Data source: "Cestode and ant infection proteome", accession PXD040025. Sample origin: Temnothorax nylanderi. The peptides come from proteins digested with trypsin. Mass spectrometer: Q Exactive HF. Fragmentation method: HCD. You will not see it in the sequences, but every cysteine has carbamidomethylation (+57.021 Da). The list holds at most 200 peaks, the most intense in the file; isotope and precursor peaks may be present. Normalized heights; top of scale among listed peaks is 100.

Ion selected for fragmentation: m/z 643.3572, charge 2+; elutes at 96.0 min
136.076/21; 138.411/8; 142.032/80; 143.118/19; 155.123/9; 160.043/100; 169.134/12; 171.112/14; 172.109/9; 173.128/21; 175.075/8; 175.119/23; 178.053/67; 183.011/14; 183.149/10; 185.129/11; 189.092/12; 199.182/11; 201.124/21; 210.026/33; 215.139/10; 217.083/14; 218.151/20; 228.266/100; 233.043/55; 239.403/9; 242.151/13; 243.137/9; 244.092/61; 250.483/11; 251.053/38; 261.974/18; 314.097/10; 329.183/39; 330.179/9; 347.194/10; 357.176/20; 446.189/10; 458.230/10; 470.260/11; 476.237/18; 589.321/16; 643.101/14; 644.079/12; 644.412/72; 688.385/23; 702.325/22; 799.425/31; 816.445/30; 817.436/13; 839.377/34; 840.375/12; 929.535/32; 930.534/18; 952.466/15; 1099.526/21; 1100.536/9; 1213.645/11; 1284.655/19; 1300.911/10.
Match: AGDLIQVLEEAK
Assignment confidence: very high, 99%
Could also be: -
PTMs: none | Molecular formula: C56H96N14O20 | Mass error: +5.7 ppm
Identified fragments:
| m/z | ion |
|---|---|
| 201.124 | y2-NH3 |
| 218.151 | y2 |
| 244.092 | b3 |
| 329.183 | y3-H2O |
| 347.194 | y3 |
| 357.176 | b4 |
| 458.230 | y4-H2O |
| 470.260 | b5 |
| 476.237 | y4 |
| 589.321 | y5 |
| 688.385 | y6 |
| 799.425 | y7-NH3 |
| 816.445 | y7 |
| 929.535 | y8 |
| 930.534 | y8 iso1 |